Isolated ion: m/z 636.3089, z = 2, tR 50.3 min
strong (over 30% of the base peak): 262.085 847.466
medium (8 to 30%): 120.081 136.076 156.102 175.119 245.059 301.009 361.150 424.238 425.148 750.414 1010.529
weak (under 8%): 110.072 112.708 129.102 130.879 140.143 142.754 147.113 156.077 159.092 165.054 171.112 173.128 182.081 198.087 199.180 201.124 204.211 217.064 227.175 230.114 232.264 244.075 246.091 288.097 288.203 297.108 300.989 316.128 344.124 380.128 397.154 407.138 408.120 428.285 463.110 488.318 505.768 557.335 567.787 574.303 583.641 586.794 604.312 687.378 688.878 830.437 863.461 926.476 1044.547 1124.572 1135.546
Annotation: {"120.08": "immonium F", "136.08": "immonium Y", "175.12": "y(1)", "198.09": "b(2)-CH4SO", "244.08": "b(2)-H2O", "245.06": "b(2)-NH3", "262.09": "b(2)", "288.20": "y(2)", "361.15": "b(3)-CH4SO", "397.15": "a(3)", "407.14": "b(3)-H2O", "408.12": "b(3)-NH3", "424.24": "y(6)(2+)", "425.15": "b(3)", "488.32": "y(3)", "505.77": "y(7)(2+)", "604.31": "parent-CH4SO(2+)", "750.41": "y(5)", "830.44": "y(6)-NH3", "847.47": "y(6)", "1010.53": "y(7)", "1124.57": "y(8)"}
ID: M[+15.9949]NYPDFK[+72.0211]LR (likely, 75%)

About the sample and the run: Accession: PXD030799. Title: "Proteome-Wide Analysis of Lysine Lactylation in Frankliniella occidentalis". Species sampled: Frankliniella sp. BIOUG14947-G11. Sample details: material: whole insect; extract: anti-lactyllysine immunoaffinity enrichment. Digestion: trypsin. Spectra were acquired by HCD fragmentation; the instrument was Q Exactive HF.